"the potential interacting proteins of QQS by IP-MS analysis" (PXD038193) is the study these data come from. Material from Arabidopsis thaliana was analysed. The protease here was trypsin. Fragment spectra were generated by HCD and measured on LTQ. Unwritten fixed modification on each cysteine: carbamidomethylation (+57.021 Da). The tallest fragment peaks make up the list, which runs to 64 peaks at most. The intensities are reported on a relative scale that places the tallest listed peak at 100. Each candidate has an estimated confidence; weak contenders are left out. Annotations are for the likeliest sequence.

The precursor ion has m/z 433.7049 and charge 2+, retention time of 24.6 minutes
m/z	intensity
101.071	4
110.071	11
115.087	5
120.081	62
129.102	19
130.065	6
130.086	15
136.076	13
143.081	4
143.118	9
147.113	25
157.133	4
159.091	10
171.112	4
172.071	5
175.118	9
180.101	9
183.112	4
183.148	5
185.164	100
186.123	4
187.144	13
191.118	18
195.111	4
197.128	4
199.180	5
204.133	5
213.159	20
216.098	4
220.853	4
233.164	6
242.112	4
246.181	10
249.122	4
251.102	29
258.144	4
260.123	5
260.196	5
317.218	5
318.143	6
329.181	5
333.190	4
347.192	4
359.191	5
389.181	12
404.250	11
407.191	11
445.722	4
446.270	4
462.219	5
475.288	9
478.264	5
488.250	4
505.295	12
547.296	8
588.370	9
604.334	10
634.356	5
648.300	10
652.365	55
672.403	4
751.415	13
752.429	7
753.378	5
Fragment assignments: F immonium at 120.081, y1-18 at 129.102, y1-17 at 130.086, y1 at 147.113, W immonium at 159.091, a2 at 191.118, y2-18 at 258.144, y3-18 at 329.181, y3 at 347.192, y6-18^2+ at 389.181, y4 at 462.219, y5 at 648.300
Best candidate: AFWDAEK, probability 80%
Measured neutral mass: 865.395 Da